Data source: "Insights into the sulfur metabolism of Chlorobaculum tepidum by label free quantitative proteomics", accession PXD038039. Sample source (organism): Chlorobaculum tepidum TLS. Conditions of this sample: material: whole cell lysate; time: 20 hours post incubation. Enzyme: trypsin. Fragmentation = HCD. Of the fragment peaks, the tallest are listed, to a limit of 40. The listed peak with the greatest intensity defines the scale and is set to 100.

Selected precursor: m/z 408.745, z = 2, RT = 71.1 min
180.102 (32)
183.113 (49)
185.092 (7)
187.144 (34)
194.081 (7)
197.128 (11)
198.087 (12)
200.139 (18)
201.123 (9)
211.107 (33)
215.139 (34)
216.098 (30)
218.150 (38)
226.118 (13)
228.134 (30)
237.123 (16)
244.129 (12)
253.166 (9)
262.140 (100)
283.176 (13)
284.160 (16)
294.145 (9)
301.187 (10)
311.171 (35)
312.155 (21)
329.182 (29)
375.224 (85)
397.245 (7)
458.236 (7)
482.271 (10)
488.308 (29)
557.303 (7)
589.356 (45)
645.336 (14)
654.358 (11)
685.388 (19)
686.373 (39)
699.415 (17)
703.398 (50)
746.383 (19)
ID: LNTLLDK
How sure: 99%
Modified residues: none | Elemental formula: C36H65N9O12 | Cleavages seen: 5 of 6 | Observed mass: 815.475 Da | Residues whose order the peaks leave open: D6-K7
Marked peaks:
y2	262.140
y3	375.224
y4	488.308
y5	589.356
y6	703.398
b2	228.134
b3	329.182
y2-H2O	244.129
y6-H2O	685.388
y6-NH3	686.373
b2-NH3	211.107
b3-H2O	311.171
b3-NH3	312.155
a2	200.139
a3	301.187
internal TL-CO	187.144
internal TL-H2O	197.128
internal NT-H2O	198.087
internal TL	215.139
internal NT	216.098